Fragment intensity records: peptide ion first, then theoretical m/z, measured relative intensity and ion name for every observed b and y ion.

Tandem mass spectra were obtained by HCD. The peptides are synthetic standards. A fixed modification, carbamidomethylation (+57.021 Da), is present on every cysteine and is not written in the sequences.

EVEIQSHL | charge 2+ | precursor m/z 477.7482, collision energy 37
132.102: 4 "y1"
229.118: 15 "b2"
242.629: 2 "y4^2"
269.161: 100 "y2"
356.193: 62 "y3"
358.161: 2 "b3"
484.251: 29 "y4"
597.336: 20 "y5"
726.378: 17 "y6"

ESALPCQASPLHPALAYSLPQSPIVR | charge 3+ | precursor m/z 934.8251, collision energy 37
175.119: 17 "y1"
217.082: 13 "b2"
274.187: 4 "y2"
288.119: 62 "b3"
398.737: 8 "y7^2"
401.203: 3 "b4"
484.324: 16 "y4"
571.356: 13 "y5"
699.415: 7 "y6"
756.433: 2 "y14^2"
796.468: 100 "y7"
824.962: 4 "y15^2"
909.552: 14 "y8"
930.031: 5 "y17^2"
973.547: 3 "y18^2"
996.584: 24 "y9"
1009.065: 2 "y19^2"
1153.110: 2 "y21^2"
1159.647: 22 "y10"
1201.636: 16 "y22^2"
1230.684: 23 "y11"
1343.768: 12 "y12"
1414.805: 10 "y13"
1511.858: 100 "y14"
1648.917: 10 "y15"
1762.001: 2 "y16"
1859.054: 8 "y17"
1946.086: 2 "y18"

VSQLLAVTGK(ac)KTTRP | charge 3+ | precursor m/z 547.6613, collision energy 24
187.108: 16 "b2"
315.166: 13 "b3"
415.248: 3 "y7^2"
428.250: 12 "b4"
465.772: 13 "y8^2"
474.267: 2 "y4"
515.306: 23 "y9^2"
541.334: 5 "b5"
550.825: 62 "y10^2"
607.367: 100 "y11^2"
663.909: 92 "y12^2"
727.938: 84 "y13^2"
763.457: 3 "b14^2"
771.454: 93 "y14^2"
772.468: 4 "y6"
829.489: 2 "y7"
930.537: 2 "y8"
1029.605: 1 "y9"

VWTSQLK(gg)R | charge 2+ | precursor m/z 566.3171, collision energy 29
175.119: 11 "y1"
286.155: 29 "b2"
387.203: 4 "b3"
417.257: 9 "y2"
423.743: 3 "y6^2"
516.783: 8 "y7^2"
530.341: 9 "y3"
658.399: 9 "y4"
745.432: 36 "y5"
846.479: 100 "y6"
1032.558: 7 "y7"

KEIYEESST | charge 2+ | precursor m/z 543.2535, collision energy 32
120.066: 100 "y1"
207.098: 55 "y2"
258.145: 10 "b2"
371.229: 48 "b3"
534.292: 35 "b4"
663.335: 53 "b5"
792.377: 56 "b6"
879.409: 35 "b7"
966.441: 25 "b8"

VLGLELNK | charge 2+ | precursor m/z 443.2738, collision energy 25
213.160: 23 "b2"
261.156: 5 "y2"
270.181: 3 "b3"
374.240: 3 "y3"
393.740: 6 "y7^2"
503.282: 5 "y4"
616.366: 4 "y5"
673.388: 100 "y6"
786.472: 20 "y7"

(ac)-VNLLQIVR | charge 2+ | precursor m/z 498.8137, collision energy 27
175.119: 15 "y1"
256.129: 54 "b2"
274.187: 15 "y2"
314.711: 2 "y5^2"
369.213: 54 "b3"
371.253: 4 "y6^2"
387.271: 19 "y3"
428.274: 20 "y7^2"
482.297: 19 "b4"
515.330: 75 "y4"
610.356: 3 "b5"
628.414: 100 "y5"
723.440: 5 "b6"
741.498: 22 "y6"
855.541: 23 "y7"

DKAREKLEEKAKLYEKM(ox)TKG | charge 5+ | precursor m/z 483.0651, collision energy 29
204.134: 20 "y2"
244.129: 16 "b2"
290.660: 16 "y5^2"
305.182: 16 "y3"
315.166: 8 "b3"
364.706: 24 "b6^2"
367.196: 8 "b9^3"
395.550: 28 "y10^3"
409.895: 36 "b10^3"
421.248: 16 "b7^2"
433.574: 16 "b11^3"
436.713: 12 "y7^2"
438.248: 48 "y11^3"
452.217: 52 "y4"
471.267: 16 "b4"
481.262: 44 "y12^3"
485.769: 100 "b8^2"
493.255: 28 "y8^2"
513.967: 12 "b13^3"
550.291: 44 "b9^2"
557.302: 40 "y9^2"
561.971: 44 "y14^3"
568.321: 20 "b14^3"
580.312: 28 "y5"
592.821: 32 "y10^2"
600.310: 24 "b5"
611.335: 52 "b15^3"
614.338: 24 "b10^2"
654.034: 20 "b16^3"